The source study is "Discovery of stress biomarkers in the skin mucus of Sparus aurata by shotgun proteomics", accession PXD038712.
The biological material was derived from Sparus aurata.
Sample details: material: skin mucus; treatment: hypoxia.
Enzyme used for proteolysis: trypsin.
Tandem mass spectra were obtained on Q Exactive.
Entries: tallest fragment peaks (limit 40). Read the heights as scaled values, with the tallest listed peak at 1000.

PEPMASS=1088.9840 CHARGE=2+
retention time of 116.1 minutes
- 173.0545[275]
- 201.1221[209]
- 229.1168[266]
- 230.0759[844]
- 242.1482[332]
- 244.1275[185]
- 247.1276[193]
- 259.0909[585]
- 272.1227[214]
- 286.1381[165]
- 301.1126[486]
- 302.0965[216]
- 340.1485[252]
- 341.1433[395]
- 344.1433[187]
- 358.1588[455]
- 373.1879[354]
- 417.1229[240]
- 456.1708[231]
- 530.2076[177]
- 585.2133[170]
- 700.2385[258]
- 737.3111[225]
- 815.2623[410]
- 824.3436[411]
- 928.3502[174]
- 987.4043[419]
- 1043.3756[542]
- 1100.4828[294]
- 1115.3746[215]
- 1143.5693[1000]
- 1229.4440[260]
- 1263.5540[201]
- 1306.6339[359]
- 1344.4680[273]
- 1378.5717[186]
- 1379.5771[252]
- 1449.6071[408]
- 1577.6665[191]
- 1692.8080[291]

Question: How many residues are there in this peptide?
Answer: Length: 18 residues.

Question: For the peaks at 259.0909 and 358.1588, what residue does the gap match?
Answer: The gap amounts to 99.0679; the matching residue is valine (V) at residue mass 99.0684.

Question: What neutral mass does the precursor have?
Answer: 2175.953 Da, calculated as (m/z − 1.00728) × 2.

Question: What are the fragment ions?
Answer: y6 = 737.3111; y7 +S = 824.3436; y8 +Y = 987.4043; y9 +L = 1100.4828; y10 +Y = 1263.5540; y11 +D = 1378.5717; y12 +A = 1449.6071; y13 +Q = 1577.6665; b2 +EE = 259.0909; b3 +V = 358.1588; b3-H2O = 340.1485; y11 iso1 = 1379.5771

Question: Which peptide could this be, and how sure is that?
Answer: EEVLEQADYLYSC[Carbamidomethyl]AETEK (confidence 0.99)